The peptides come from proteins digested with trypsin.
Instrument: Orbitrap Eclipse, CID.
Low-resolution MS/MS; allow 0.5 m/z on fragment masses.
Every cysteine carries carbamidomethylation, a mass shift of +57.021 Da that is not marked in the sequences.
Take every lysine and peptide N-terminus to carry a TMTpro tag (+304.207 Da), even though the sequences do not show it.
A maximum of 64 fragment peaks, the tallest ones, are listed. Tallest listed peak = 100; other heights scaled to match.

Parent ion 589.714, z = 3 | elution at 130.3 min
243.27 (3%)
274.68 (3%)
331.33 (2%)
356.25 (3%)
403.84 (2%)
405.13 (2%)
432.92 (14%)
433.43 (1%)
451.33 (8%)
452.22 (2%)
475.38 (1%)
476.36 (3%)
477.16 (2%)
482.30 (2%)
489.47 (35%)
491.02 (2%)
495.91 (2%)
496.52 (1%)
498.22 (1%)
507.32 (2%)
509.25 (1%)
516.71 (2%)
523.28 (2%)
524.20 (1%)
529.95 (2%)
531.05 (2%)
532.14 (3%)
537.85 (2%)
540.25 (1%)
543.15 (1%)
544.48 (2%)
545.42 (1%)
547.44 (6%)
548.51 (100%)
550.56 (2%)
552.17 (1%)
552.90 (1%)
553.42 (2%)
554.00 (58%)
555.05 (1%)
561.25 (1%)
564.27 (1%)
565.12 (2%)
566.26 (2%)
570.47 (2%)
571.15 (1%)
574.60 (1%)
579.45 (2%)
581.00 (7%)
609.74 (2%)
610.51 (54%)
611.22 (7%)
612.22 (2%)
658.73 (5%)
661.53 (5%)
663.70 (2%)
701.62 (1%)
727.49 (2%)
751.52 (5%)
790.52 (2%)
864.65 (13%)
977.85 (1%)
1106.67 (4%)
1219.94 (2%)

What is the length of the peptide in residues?
The peptide has 10 residues.

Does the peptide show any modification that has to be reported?
Negative.

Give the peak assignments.
274.68 [y2^2+], 432.92 [b5^2+], 451.33 [y1], 452.22 [y1 isotope], 489.47 [b6^2+], 548.51 [y2], 554.00 [b7^2+], 610.51 [b8^2+], 661.53 [y3], 751.52 [b4], 790.52 [y4], 864.65 [b5], 1106.67 [b7]

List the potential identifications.
AVLYLLEIPK (prob. 99%)

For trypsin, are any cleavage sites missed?
No site was missed.

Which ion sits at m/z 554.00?
m/z 554.00 is b7^2+: the first 7 residues (AVLYLLE), charge 2+.